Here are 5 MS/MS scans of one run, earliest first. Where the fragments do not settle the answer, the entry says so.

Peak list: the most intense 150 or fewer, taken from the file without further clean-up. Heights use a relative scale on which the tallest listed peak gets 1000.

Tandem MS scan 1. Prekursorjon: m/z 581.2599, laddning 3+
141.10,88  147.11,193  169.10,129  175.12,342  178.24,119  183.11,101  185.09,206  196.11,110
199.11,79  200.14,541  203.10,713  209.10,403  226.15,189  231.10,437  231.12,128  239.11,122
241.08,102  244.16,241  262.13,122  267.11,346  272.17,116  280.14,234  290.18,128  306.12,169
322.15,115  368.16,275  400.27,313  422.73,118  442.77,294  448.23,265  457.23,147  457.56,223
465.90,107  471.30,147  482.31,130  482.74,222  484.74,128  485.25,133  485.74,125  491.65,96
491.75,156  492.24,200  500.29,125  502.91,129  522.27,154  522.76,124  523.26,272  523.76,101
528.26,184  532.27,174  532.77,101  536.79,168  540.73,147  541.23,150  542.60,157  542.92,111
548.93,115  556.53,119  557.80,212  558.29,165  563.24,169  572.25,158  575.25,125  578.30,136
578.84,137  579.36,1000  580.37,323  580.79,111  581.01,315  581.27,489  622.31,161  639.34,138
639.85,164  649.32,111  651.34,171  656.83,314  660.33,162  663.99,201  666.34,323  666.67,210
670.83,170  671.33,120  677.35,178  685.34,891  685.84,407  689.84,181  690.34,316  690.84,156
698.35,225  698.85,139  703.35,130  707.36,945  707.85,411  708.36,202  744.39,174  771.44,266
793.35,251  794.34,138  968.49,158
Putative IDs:
#1 TETS(ph)EDDLGDKAPKR, probability 95%
Formula: C67H113N20O32P
Mass error: +0.6 ppm
Explained intensity: 24%
Cleavages seen: 9 of 14
Order taken from the database: T1-E2, T3-S4, G9-K11, P13-K14
Peak assignments: y1 at 175.12 | a2 at 203.10 | b2 at 231.10 | y3 at 400.27 | y8++ at 442.77 | y4 at 471.30 | y9++ at 500.29 | y10++ at 557.80 | y10++ isotope at 558.29 | p-H2O+++ at 575.25 | y11++ at 622.31 | y12-H3PO4++ at 656.83 | y13-H3PO4++ at 707.36 | y13-H3PO4++ isotope at 707.85 | y13-H3PO4++ 2nd isotope at 708.36 | y7 at 771.44

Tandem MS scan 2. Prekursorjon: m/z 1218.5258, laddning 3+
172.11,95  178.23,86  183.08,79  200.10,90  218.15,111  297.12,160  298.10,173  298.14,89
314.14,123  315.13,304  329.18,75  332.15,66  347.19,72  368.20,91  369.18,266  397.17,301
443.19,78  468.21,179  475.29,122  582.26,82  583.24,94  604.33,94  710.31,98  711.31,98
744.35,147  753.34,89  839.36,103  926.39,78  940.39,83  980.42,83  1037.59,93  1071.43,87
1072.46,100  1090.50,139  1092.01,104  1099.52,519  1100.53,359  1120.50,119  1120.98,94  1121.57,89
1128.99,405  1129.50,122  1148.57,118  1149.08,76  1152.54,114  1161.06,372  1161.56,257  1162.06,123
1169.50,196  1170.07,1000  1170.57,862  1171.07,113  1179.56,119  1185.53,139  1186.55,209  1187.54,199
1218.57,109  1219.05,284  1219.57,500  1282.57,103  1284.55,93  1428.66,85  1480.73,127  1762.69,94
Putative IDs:
#1 QADVADQQTTELPAENGETENQSPAS(ph)EEEKEAK, probability 85%
#2 QADVADQQTTELPAENGETENQS(ph)PASEEEKEAK, probability 5%
The doubt is over which residue is modified.
Formula: C144H230N41O68P
Mass error: +0.5 ppm
Explained intensity: 35%
Cleavages seen: 7 of 32
Order taken from the database: Q1-A2, V4-Q22, S23-E28, A32-K33
Peak assignments (first sequence): a2 at 172.11 | b2-NH3 at 183.08 | b2 at 200.10 | y2 at 218.15 | b3-H2O at 297.12 | b3-NH3 at 298.10 | int(PAE) at 298.14 | b3 at 315.13 | y3-H2O at 329.18 | y3 at 347.19 | b4-NH3 at 397.17 | int(ADQQ) at 443.19 | b5-NH3 at 468.21 | y4 at 475.29 | b6-H2O at 582.26 | b6-NH3 at 583.24 | y5 at 604.33 | b7-H2O at 710.31 | b8-NH3 at 839.36 | y10-H3PO4 at 1099.52 | y10-H3PO4 isotope at 1100.53 | b11-H2O at 1169.50 | y11-H3PO4 at 1186.55 | y11 at 1284.55 | y13-H3PO4 at 1428.66

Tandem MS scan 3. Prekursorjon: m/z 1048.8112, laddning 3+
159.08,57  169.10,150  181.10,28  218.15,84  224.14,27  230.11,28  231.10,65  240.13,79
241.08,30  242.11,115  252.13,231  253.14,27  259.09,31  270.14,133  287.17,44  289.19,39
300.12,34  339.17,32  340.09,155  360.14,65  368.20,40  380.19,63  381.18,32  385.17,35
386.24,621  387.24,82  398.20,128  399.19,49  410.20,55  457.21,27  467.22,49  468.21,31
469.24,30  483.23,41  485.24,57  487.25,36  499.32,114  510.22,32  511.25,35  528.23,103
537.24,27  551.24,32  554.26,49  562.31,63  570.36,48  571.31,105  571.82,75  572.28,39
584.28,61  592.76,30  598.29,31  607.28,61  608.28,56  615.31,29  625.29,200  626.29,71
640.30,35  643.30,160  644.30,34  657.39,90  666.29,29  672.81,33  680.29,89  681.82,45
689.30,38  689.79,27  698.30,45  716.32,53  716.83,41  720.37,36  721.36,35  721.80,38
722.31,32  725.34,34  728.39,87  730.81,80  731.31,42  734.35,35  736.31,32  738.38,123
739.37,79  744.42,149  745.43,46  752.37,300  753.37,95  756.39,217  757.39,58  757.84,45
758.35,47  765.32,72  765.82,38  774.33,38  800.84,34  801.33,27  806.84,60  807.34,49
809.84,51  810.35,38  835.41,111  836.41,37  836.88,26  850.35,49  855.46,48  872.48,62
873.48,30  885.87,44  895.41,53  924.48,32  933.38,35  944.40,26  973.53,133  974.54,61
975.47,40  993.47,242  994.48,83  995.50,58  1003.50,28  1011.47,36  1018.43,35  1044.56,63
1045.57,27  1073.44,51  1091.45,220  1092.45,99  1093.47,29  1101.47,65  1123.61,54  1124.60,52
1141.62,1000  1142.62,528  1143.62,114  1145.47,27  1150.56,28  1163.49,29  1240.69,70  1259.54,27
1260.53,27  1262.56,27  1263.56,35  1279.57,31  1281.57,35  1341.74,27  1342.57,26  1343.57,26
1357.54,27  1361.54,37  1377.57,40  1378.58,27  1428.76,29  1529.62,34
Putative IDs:
#1 SAT(ph)PATDGRAT(ph)PATEESTVPATQSSALPAAK, probability 70%
#2 SAT(ph)PATDGRATPAT(ph)EESTVPATQSSALPAAK, probability 15%
The doubt is over which residue is modified.
Peak assignments (first sequence): b2 at 159.08 | int(PA) at 169.10 | y2 at 218.15 | int(TQ) at 230.11 | int(TE) at 231.10 | int(PAA) at 240.13 | int(EE-H2O) at 241.08 | b3-H3PO4 at 242.11 | int(PAT-H2O) at 252.13 | int(PAT-H2O) isotope at 253.14 | int(EE) at 259.09 | int(PAT) at 270.14 | y3 at 289.19 | b4-H3PO4 at 339.17 | b3 at 340.09 | int(TEE) at 360.14 | int(PATD) at 385.17 | y4 at 386.24 | y4 isotope at 387.24 | int(PATQ) at 398.20 | b5-H3PO4 at 410.20 | int(PATQS) at 485.24 | y5 at 499.32 | b6-H3PO4 at 511.25 | int(PATEE) at 528.23 | y12-H2O++ at 562.31 | y6 at 570.36 | y12++ at 571.31 | y12++ isotope at 571.82 | int(PATDGR) at 598.29 | y7 at 657.39 | y8 at 744.42 | y8 isotope at 745.43 | b16-H3PO4++ at 809.84 | b16-H3PO4++ isotope at 810.35 | y9-NH3 at 855.46 | y9 at 872.48 | y9 isotope at 873.48 | y10 at 973.53 | y10 isotope at 974.54 | y11 at 1044.56 | y11 isotope at 1045.57 | b11-H3PO4 at 1091.45 | b11-H3PO4 isotope at 1092.45 | y12-H2O at 1123.61 | y12-H2O isotope at 1124.60 | y12 at 1141.62 | y12 isotope at 1142.62 | y12 2nd isotope at 1143.62 | y13 at 1240.69 | b13-H3PO4 at 1259.54 | y14 at 1341.74 | y15 at 1428.76

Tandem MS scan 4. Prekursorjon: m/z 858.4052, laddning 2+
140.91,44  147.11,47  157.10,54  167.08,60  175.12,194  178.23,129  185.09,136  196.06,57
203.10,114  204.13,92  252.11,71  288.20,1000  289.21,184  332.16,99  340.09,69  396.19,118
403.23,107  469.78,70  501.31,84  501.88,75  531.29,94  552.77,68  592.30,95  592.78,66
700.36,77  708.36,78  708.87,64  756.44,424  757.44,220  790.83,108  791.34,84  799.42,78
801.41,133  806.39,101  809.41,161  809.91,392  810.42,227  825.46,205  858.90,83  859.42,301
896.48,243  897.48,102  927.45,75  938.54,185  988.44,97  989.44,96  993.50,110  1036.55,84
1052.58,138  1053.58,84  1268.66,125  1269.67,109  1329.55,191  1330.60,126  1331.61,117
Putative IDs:
#1 TTFSENLS(ph)PKQDIR, probability 99%
Formula: C70H115N20O28P
Mass error: +1.8 ppm
Explained intensity: 44%
Cleavages seen: 6 of 13
Order taken from the database: F3-S8, P9-K10
Peak assignments: y1 at 175.12 | b2-H2O at 185.09 | b2 at 203.10 | y2 at 288.20 | y2 isotope at 289.21 | b3-H2O at 332.16 | y3 at 403.23 | y4 at 531.29 | y6 at 756.44 | y6 isotope at 757.44 | y7-H3PO4 at 825.46 | y8-H3PO4 at 938.54 | y9-H3PO4 at 1052.58 | y9-H3PO4 isotope at 1053.58 | y11-H3PO4 at 1268.66 | y11-H3PO4 isotope at 1269.67

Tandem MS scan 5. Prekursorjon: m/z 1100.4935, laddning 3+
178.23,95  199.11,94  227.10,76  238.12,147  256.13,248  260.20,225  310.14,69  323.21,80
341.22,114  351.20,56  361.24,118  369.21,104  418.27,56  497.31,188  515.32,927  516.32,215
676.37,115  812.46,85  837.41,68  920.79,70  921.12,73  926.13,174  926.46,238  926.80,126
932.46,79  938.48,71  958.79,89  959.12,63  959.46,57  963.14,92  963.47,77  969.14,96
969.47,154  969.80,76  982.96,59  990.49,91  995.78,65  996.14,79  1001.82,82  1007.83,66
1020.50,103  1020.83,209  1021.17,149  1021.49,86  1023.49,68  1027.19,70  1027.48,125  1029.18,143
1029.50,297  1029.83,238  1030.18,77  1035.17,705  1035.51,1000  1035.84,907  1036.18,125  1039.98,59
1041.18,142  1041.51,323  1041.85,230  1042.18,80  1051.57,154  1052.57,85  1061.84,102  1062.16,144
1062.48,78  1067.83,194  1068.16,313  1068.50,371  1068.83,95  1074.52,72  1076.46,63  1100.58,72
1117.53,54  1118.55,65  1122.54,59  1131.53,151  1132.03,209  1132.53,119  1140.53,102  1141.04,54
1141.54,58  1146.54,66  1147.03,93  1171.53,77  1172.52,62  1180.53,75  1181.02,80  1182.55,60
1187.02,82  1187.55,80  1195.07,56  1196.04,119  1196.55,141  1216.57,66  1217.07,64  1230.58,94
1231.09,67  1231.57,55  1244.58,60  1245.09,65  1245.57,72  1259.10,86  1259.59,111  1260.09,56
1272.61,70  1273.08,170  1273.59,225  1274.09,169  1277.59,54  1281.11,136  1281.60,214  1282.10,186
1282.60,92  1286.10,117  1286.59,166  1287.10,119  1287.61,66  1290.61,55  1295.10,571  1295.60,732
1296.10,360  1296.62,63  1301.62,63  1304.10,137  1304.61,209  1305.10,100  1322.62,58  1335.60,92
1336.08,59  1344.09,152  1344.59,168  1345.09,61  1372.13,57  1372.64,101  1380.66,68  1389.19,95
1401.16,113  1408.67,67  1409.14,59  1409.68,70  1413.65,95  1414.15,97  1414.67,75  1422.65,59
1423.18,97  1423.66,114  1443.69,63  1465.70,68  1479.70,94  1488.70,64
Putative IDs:
#1 T(ph)PEPLSRTGSQEGTS(ph)MEGSRPAAPAEPGTLK, probability 15%
#2 T(ph)PEPLS(ph)RTGSQEGTSMEGSRPAAPAEPGTLK, probability 15%
#3 T(ph)PEPLSRTGS(ph)QEGTSMEGSRPAAPAEPGTLK, probability 10%
#4 T(ph)PEPLSRT(ph)GSQEGTSMEGSRPAAPAEPGTLK, probability 5%
The doubt is over which residue is modified.
Peak assignments (first sequence): int(PGT-H2O) at 238.12 | int(PGT) at 256.13 | y2 at 260.20 | b3-H3PO4 at 310.14 | y3 at 361.24 | int(PGTL) at 369.21 | y4 at 418.27 | y5-H2O at 497.31 | y5 at 515.32 | y5 isotope at 516.32 | y14++ at 676.37 | y11 at 1051.57 | p-H3PO4+++ at 1067.83 | p-H3PO4+++ isotope at 1068.16 | p-H3PO4+++ 2nd isotope at 1068.50 | p-H3PO4+++ 3rd isotope at 1068.83 | b13-H3PO4 at 1322.62 | b26-H3PO4++ at 1344.09 | b26-H3PO4++ isotope at 1344.59 | b26-H3PO4++ 2nd isotope at 1345.09

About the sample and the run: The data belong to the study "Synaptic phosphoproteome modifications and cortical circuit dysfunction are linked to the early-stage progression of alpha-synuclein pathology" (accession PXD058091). The sample was sourced from Mus musculus. Experimental condition: strain: C57; material: sensorimotor cortex homogenate; treatment: alpha-synuclein preformed fibrils; time: 3 months post-injection; extract: phosphopeptide enrichment (PolyMAC). Protein digestion was performed with trypsin. Fragmentation by HCD; spectra measured on Orbitrap Fusion Lumos.